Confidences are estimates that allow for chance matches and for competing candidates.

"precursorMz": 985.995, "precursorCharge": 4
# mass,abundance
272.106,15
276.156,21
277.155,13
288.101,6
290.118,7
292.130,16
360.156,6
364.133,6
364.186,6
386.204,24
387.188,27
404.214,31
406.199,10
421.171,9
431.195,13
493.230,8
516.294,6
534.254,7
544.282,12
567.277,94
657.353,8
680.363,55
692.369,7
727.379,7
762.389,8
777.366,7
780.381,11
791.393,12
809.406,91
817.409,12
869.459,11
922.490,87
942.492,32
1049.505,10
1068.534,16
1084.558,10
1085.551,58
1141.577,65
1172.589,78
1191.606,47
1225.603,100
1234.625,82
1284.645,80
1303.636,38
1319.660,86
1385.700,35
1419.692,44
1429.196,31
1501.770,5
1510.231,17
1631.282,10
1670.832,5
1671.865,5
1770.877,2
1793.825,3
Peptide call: ALMDLLQLAREESAEGRPWDVSVAMSYLEIYQEK
Confidence in the match: confident
Modified residues: none | Molecular formula: C174H274N44O56S2 | Calculated monoisotopic mass: 3939.9387 Da | Backbone bonds with an ion: 17 of 33 | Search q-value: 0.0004 | Protein's organism: Mus musculus | Measured neutral mass: 3939.951 Da | Order taken from the database: A1-D4, Q7-E12, S13-E15, G16-R17, P18-D20, V21-S22, V23-A24, E33-K34
What each peak is:
- 276.156: y2
- 404.214: y3
- 567.277: y4
- 680.363: y5
- 809.406: y6
- 922.490: y7
- 1085.551: y8
- 1172.589: y9
- 1303.636: y10
- 431.195: b4
- 544.282: b5
- 657.353: b6
- 692.369: b12^2
- 1670.832: b15
- 942.492: b17^2
- 1141.577: b20^2
- 1234.625: b22^2
- 1319.660: b24^2
- 1510.231: b27^2
- 1631.282: b29^2
- 386.204: y3-H2O
- 387.188: y3-NH3
- 791.393: y6-H2O
- 1068.534: y8-NH3
- 727.379: b13-NH3^2
- 762.389: b14-H2O^2
- 1225.603: b22-H2O^2
- 1419.692: b26-H2O^2
- 272.106: int. AMS-H2O
- 277.155: int. YL
- 290.118: int. AMS
- 292.130: int. YQ
- 364.186: int. SYL
- 406.199: int. YLE
- 421.171: int. YQE
- 493.230: int. SYLE
- 534.254: int. EIYQ

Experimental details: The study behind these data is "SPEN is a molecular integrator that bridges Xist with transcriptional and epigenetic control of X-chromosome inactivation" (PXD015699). This sample is of Mus musculus origin. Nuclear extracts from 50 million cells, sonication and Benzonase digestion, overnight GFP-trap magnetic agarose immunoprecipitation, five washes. Sample details: material: nuclear extract; extract: GFP-trap immunoprecipitate. Protease used: trypsin. Recorded with HCD fragmentation (instrument: Q Exactive HF-X).